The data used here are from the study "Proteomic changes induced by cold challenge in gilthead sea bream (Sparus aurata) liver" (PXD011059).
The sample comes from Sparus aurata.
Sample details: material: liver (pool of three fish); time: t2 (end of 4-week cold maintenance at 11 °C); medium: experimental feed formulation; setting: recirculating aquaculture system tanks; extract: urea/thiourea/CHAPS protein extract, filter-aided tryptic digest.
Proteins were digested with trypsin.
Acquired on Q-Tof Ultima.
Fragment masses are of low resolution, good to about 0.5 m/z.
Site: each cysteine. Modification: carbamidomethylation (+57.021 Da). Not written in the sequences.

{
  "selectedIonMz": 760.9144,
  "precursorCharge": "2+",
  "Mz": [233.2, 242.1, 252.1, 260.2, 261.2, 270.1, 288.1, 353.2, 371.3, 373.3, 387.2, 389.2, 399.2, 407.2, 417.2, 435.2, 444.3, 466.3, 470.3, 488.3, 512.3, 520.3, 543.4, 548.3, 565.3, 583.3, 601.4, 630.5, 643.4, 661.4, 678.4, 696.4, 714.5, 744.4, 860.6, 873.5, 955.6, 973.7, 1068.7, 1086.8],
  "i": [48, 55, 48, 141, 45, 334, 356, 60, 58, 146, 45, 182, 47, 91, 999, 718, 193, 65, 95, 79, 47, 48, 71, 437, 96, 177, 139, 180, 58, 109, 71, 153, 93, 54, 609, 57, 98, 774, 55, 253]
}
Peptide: (+27.99)-DGSFILTESVAILK
Posterior probability: 0.85
Other possibilities: none
Modified residues: formylation on the N-terminus
Formula: C69H113N15O23
Intensity explained: 79%
Backbone bonds with an ion: 9 of 13
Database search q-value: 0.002
Taxon: Sparus aurata
Observed mass: 1519.814 Da
Order taken from the database: D1-S3, T7-E8, L13-K14
Labelled peaks: [(260.2, "y2"), (373.3, "y3"), (444.3, "y4"), (543.4, "y5"), (630.5, "y6"), (860.6, "y8"), (973.7, "y9"), (1086.8, "y10"), (288.1, "b3"), (435.2, "b4"), (548.3, "b5"), (661.4, "b6"), (371.3, "y7-H2O++"), (955.6, "y9-H2O"), (1068.7, "y10-H2O"), (270.1, "b3-H2O"), (417.2, "b4-H2O"), (643.4, "b6-H2O"), (744.4, "b7-H2O"), (873.5, "b8-H2O"), (407.2, "a4"), (520.3, "a5")]